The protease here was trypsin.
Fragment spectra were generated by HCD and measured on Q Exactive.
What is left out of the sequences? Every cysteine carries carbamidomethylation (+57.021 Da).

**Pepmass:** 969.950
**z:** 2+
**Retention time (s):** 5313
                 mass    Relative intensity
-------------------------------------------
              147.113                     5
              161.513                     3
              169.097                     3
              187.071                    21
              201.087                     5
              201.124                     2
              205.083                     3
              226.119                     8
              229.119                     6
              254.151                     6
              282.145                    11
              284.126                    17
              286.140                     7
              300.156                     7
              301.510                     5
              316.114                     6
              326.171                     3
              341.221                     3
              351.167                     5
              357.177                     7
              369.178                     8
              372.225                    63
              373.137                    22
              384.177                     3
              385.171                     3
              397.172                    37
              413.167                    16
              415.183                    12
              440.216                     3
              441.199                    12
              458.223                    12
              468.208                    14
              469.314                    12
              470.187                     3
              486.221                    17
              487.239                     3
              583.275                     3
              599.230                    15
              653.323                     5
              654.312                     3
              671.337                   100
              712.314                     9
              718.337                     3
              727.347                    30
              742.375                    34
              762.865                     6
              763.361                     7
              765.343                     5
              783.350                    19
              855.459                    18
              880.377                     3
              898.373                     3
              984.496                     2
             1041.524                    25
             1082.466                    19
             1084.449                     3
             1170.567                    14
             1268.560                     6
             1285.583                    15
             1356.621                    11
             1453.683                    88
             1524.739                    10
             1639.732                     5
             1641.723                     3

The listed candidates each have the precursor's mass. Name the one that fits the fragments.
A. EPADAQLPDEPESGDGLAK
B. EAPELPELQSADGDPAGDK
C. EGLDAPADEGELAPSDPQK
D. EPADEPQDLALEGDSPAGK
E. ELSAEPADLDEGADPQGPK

C.

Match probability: 99%
Fragment annotation:
671.337: y6
1453.683: y14
372.225: y3
397.172: b4-H2O
742.375: y7
727.347: y14++
1041.524: y10
373.137: internal ADEG
187.071: b2
855.459: y8
486.221: b5
284.126: internal DAP
413.167: internal PADE
599.230: internal PADEGE
1285.583: y12
1170.567: y11
468.208: b5-H2O
415.183: b4
458.223: a5
1356.621: y13
282.145: b3-H2O
1524.739: y15
226.119: internal PQ
300.156: b3
763.361: y15++ 13C
357.177: internal GLDA
286.140: internal GLD
1268.560: b13
762.865: y15++
316.114: internal ADE
229.119: internal LD
1639.732: y16
653.323: y6-H2O
147.113: y1
1084.449: b11
898.373: b9
654.312: b7
718.337: y14-H2O++
169.097: internal AP
470.187: internal PADEG
583.275: b6
880.377: b9-H2O
201.124: internal LD-CO
984.496: y9